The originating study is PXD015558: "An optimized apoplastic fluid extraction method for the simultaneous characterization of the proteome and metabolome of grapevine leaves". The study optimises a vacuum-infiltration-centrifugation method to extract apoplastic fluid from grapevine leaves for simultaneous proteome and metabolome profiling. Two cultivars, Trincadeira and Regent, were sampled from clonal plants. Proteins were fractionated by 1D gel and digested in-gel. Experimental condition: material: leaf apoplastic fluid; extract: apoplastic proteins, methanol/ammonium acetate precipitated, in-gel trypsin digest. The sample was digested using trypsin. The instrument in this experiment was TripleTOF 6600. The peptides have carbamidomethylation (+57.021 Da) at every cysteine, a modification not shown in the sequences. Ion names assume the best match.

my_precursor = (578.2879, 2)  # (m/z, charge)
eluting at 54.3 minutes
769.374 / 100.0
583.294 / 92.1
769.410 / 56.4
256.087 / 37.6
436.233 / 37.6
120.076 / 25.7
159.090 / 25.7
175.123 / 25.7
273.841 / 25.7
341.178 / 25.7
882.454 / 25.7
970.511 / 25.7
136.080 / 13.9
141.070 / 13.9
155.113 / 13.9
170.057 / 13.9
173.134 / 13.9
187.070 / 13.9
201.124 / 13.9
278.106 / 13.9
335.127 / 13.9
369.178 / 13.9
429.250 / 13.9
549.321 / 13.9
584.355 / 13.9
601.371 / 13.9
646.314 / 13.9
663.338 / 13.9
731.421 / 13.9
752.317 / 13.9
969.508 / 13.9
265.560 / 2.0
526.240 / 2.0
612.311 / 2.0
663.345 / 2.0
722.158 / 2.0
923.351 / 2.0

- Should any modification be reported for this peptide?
  No, none to report.

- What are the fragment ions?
  y1 (175.12), y3 (436.23), y4 (583.29), y5 (769.37), y6 (882.45), y7 (969.51), b2 (187.07), b3-H2O (256.09), b4-H2O (369.18), internal SL (201.12), immonium W (159.09)

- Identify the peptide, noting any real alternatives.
  ADSLWFFNR
Match probability: 0.90

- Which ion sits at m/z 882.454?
  The signal at m/z 882.454 corresponds to y6, namely the last 6 residues (LWFFNR), charge 1+.

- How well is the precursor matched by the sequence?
  The computed m/z is 578.2827; the error is therefore +9.0 ppm.

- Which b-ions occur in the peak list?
  b2.